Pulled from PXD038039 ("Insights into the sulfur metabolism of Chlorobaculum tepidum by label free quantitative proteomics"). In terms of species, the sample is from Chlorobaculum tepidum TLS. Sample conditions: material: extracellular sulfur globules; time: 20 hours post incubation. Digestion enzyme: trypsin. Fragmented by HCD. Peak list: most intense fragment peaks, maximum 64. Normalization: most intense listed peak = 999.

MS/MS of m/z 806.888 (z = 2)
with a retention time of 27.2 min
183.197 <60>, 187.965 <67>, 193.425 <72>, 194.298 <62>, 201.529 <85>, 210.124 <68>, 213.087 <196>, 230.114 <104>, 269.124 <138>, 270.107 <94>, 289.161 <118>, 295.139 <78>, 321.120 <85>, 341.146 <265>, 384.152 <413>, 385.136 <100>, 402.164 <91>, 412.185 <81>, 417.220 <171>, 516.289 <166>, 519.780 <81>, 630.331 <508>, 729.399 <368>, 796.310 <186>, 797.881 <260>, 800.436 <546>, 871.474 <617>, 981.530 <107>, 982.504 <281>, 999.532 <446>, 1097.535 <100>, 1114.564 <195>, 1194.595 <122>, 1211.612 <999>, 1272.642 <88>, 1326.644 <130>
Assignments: 289.161 y(2) +NR, 417.220 y(3) +Q, 516.289 y(4) +V, 630.331 y(5) +N, 729.399 y(6) +V, 800.436 y(7) +A, 871.474 y(8) +A, 999.532 y(9) +Q, 1114.564 y(10) +D, 1211.612 y(11) +P, 1326.644 y(12) +D, 402.164 b(4), 982.504 y(9)-NH3, 1097.535 y(10)-NH3, 1194.595 y(11)-NH3, 269.124 b(3)-H2O, 270.107 b(3)-NH3, 384.152 b(4)-H2O, 385.136 b(4)-NH3, 796.310 b(8)-NH3, 797.881 precursor-H2O++, 213.087 int. DP, 341.146 int. PDQ, 412.185 int. PDQA
ID: QGTDPDQAAVNVQNR, very high
Theoretical neutral mass: 1611.7601 Da
Explained intensity: 87%
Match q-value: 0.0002
Organism: Chlorobaculum tepidum
Observed mass: 1611.761 Da